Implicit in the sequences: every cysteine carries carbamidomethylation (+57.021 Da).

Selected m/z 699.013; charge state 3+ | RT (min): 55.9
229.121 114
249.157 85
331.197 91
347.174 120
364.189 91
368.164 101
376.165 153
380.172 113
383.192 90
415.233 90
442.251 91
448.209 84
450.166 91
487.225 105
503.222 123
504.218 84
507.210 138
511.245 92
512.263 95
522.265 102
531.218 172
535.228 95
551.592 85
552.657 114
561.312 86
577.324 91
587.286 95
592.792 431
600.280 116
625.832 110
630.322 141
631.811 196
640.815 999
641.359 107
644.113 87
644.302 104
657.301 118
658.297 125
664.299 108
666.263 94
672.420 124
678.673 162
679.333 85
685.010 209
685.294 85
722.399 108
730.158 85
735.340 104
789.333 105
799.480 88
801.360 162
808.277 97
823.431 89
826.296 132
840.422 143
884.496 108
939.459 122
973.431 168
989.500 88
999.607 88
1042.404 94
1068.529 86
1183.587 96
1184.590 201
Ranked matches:
* K[Carbamyl]GYFYIPPLATHTICDR 40%
Measured neutral mass: 2094.017 Da
Fragment assignments:
* 364.189 = a3
* 448.209 = b7-NH3++
* 450.166 = y3
* 487.225 = y8++
* 531.218 = int GYFY
* 631.811 = y11-H2O++
* 640.815 = y11++
* 664.299 = y5
* 685.294 = b5-NH3
* 801.360 = y6
* 823.431 = b14++
* 973.431 = y8
* 1068.529 = y9-H2O
* 1183.587 = y10

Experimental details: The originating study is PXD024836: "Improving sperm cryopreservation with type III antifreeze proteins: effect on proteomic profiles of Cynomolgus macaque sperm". The sample: organism: Macaca fascicularis; material: sperm. Digestion was done with trypsin. Mass spectrometer used: timsTOF Pro.